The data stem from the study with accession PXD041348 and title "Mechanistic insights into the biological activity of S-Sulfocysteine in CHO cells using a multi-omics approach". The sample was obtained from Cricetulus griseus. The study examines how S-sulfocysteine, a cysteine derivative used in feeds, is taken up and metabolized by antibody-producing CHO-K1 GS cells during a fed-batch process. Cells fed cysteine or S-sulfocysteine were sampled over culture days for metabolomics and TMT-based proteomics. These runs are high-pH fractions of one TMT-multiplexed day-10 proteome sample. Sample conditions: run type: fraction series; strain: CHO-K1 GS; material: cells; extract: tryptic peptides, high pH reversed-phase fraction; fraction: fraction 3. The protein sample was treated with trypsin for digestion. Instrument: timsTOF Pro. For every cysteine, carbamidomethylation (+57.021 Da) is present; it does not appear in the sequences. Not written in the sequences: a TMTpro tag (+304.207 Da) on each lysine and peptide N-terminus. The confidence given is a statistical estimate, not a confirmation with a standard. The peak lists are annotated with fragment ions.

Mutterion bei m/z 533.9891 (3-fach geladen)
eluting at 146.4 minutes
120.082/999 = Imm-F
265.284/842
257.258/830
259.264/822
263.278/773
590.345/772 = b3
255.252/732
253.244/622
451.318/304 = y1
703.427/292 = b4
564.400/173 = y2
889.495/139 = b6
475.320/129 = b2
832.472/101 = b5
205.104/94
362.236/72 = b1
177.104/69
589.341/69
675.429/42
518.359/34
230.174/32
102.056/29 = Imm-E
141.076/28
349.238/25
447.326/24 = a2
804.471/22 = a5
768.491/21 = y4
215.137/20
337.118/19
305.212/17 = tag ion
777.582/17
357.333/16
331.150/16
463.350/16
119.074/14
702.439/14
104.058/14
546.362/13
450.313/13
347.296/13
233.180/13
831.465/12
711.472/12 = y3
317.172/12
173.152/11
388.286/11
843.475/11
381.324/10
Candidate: GLDLEGFLK 99%
Mods: only the fixed ones | Formula: C62[13C]14H124N12[15N]4O20 | Calculated monoisotopic mass: 1598.9529 Da | Intensity explained: 37% | Bond coverage: 8 of 8 | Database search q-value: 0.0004 | Species: Cricetulus griseus | Order not shown by the fragments: none